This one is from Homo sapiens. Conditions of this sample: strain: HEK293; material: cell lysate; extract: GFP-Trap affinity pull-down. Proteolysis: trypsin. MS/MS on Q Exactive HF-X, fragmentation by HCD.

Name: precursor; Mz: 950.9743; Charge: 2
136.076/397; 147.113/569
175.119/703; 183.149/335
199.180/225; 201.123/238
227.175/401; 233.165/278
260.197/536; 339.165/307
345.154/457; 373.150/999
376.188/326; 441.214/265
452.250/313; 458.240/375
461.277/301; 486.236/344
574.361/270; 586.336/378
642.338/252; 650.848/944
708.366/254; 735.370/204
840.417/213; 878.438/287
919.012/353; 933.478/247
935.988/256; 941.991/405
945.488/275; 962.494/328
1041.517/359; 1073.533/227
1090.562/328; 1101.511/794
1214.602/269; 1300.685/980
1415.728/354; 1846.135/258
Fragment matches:
ion	m/z
y1	147.113
y2	260.197
y6	735.370
y8	962.494
y9	1090.562
y11	1300.685
y11^2	650.848
y12	1415.728
y12^2	708.366
b3	373.150
b4	486.236
y8-NH3	945.488
y9-NH3	1073.533
y11-NH3^2	642.338
a3	345.154
a4	458.240
int(FID)	376.188
Possible peptides:
  [Gln->pyro-Glu]-QNFIDPLQNLCEKDLK: very strong
Modifications: cyclisation to pyroglutamate on the N-terminus
Error: -3.2 ppm
Intensity explained: 50%
Cleavages seen: 8 of 15
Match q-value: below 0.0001
Source protein: Endophilin-A2 (SH3GL1, Q99961)
Taxon: Homo sapiens
Stretches of unproven order: Q1-F3, P6-L7, N9-L10, C11-D14